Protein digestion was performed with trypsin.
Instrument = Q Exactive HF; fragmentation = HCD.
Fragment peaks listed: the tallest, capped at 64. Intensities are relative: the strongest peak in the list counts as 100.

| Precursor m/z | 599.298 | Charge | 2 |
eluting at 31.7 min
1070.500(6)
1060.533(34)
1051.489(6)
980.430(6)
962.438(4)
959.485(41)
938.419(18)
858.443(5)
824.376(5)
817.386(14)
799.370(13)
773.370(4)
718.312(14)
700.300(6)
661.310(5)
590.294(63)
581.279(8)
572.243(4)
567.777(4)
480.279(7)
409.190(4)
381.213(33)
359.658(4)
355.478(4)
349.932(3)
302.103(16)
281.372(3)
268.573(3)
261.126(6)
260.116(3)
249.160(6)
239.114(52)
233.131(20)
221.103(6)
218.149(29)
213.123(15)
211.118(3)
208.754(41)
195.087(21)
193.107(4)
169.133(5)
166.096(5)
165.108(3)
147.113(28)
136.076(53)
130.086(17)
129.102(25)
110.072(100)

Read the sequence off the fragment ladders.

The precursor at m/z 599.298 with charge 2+ has a neutral mass of 1196.581 Da.

The y ladder begins at 19.018 (water plus a proton) and is read from the C-terminus:
y1 147.113: +128.095 = K
y2 218.149: +71.036 = A
y3 381.213: +163.064 = Y
y4 480.279: +99.066 = V
y? 858.443: +378.164 = an unassigned stretch
y? 959.485: +101.042 = T
y? 1060.533: +101.048 = T
Delta mass, final y ion to intact peptide (MH+): 137.06 = H

Starting from a proton (1.007), the b series reads from the N-terminus:
b2 239.114: +238.107 = a mass that would fit H + T
b? 718.312: +479.198 = an unassigned stretch
b? 817.386: +99.074 = V
b? 980.430: +163.044 = Y
From the last b ion up to MH+ less water: 199.15 = a mass that would fit A + K

Putting the steps together: HTT[gap 378.164]VYAK. This is not a full sequence.

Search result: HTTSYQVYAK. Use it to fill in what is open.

The gap of 378.164 is SYQ, calculated 378.154.
The peptide's calculated mass is 1196.583 Da.

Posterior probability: 99%
Matched peaks: 147.113 is y1 | 218.149 is y2 | 381.213 is y3 | 480.279 is y4 | 858.443 is y7 | 959.485 is y8 | 1060.533 is y9 | 239.114 is b2 | 718.312 is b6 | 359.658 is b6^2 | 817.386 is b7 | 409.190 is b7^2 | 980.430 is b8 | 1051.489 is b9 | 129.102 is y1-18 | 130.086 is y1-17 | 221.103 is b2-18 | 572.243 is b5-18 | 700.300 is b6-18 | 799.370 is b7-18 | 962.438 is b8-18 | 211.118 is a2 | 590.294 is prec-18^2 | 110.072 is immonium H | 136.076 is immonium Y